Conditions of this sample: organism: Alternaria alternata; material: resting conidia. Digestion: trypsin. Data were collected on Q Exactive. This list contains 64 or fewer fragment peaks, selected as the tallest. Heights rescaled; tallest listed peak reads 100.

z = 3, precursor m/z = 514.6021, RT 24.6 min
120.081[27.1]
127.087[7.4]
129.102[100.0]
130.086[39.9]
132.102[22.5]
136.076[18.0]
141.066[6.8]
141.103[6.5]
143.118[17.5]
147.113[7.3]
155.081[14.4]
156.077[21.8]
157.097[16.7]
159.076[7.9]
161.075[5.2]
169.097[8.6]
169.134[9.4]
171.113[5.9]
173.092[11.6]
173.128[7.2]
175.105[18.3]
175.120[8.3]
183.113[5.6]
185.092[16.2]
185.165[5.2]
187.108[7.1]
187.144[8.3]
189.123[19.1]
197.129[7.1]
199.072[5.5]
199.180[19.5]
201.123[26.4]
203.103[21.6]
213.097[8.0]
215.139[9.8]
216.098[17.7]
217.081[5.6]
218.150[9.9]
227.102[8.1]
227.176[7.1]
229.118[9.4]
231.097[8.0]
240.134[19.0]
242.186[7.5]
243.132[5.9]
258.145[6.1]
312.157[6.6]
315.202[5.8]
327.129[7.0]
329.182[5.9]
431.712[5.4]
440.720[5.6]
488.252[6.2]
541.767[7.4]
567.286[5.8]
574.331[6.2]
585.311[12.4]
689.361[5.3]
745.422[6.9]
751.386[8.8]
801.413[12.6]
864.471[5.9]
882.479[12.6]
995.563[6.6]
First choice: TTESQLHRELASGL (very strong, 99%)
Mods: none
Molecular formula: C64H108N20O24
Error: -0.0 ppm
Matched intensity: 20%
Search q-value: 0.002
Observed mass: 1540.784 Da
Order not shown by the fragments: E3-Q5, R8-E9, L10-S12
Fragment matches:
120.081[27.1] ?
127.087[7.4] ?
129.102[100.0] ?
130.086[39.9] ?
132.102[22.5] y1
136.076[18.0] ?
141.066[6.8] ?
141.103[6.5] ?
143.118[17.5] ?
147.113[7.3] ?
155.081[14.4] ?
156.077[21.8] ?
157.097[16.7] ?
159.076[7.9] ?
161.075[5.2] ?
169.097[8.6] ?
169.134[9.4] ?
171.113[5.9] y2-H2O
173.092[11.6] ?
173.128[7.2] ?
175.105[18.3] a2
175.120[8.3] ?
183.113[5.6] ?
185.092[16.2] b2-H2O
185.165[5.2] ?
187.108[7.1] ?
187.144[8.3] ?
189.123[19.1] y2
197.129[7.1] ?
199.072[5.5] ?
199.180[19.5] ?
201.123[26.4] ?
203.103[21.6] b2
213.097[8.0] ?
215.139[9.8] ?
216.098[17.7] ?
217.081[5.6] ?
218.150[9.9] ?
227.102[8.1] ?
227.176[7.1] ?
229.118[9.4] ?
231.097[8.0] ?
240.134[19.0] ?
242.186[7.5] ?
243.132[5.9] ?
258.145[6.1] y3-H2O
312.157[6.6] ?
315.202[5.8] ?
327.129[7.0] ?
329.182[5.9] y4-H2O
431.712[5.4] ?
440.720[5.6] ?
488.252[6.2] ?
541.767[7.4] b9^2
567.286[5.8] ?
574.331[6.2] ?
585.311[12.4] ?
689.361[5.3] ?
745.422[6.9] y7
751.386[8.8] ?
801.413[12.6] ?
864.471[5.9] y8-H2O
882.479[12.6] y8
995.563[6.6] y9